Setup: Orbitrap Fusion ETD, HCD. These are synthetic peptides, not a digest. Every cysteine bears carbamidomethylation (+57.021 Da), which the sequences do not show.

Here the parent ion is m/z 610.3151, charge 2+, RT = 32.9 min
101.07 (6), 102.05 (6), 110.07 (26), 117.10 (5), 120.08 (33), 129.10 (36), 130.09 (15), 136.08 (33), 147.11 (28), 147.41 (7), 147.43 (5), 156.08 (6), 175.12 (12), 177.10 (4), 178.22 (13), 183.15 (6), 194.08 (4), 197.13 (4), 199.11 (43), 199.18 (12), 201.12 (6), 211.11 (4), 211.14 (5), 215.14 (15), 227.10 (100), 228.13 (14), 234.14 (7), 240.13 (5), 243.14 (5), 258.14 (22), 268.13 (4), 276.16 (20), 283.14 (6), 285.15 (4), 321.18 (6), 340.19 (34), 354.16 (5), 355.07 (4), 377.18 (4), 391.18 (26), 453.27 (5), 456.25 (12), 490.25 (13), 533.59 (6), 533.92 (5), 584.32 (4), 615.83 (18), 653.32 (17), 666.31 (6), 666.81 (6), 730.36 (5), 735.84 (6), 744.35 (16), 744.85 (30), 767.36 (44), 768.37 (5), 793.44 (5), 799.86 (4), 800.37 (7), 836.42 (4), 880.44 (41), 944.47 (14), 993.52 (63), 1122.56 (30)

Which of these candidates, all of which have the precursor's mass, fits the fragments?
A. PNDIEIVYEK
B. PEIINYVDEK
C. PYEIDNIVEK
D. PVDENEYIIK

(B)

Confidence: confident, 99%
Annotation:
  147.11 y1+
  276.16 y2+
  391.18 y3+
  490.25 y4+
  653.32 y5+
  767.36 y6+
  880.44 y7+
  993.52 y8+
  1122.56 y9+
  227.10 b2+
  340.19 b3+
  453.27 b4+
  944.47 b8+
  129.10 y1-H2O+
  130.09 y1-NH3+
  258.14 y2-H2O+
  199.11 a2+
  215.14 internal EI-CO
  228.13 internal IN
  243.14 internal EI
  377.18 internal NYV
  102.05 Imm-E
  136.08 Imm-Y
  768.37 y6+ iso1